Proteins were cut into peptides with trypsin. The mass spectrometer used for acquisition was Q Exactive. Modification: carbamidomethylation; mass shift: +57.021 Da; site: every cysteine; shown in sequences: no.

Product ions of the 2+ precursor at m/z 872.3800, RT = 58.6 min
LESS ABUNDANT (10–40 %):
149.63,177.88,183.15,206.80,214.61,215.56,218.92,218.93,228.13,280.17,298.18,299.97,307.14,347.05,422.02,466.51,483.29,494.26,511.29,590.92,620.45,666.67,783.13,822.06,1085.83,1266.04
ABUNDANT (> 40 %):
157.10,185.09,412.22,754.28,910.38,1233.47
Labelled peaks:
307.14: y2
754.28: y6
910.38: y8
1233.47: y10
185.09: b2
298.18: b3
412.22: b4
511.29: b5
280.17: b3-H2O
494.26: b5-NH3
157.10: a2
483.29: a5
228.13: int(LN)
First choice: SPLNVYCGVTCDACK (confidence 99%)
PTMs: only the fixed ones | Elemental formula: C71H114N20O25S3 | Calculated monoisotopic mass: 1742.7426 Da | Mass error: +1.6 ppm | Share of listed intensity explained: 55% | Backbone bonds with an ion: 7 of 14 | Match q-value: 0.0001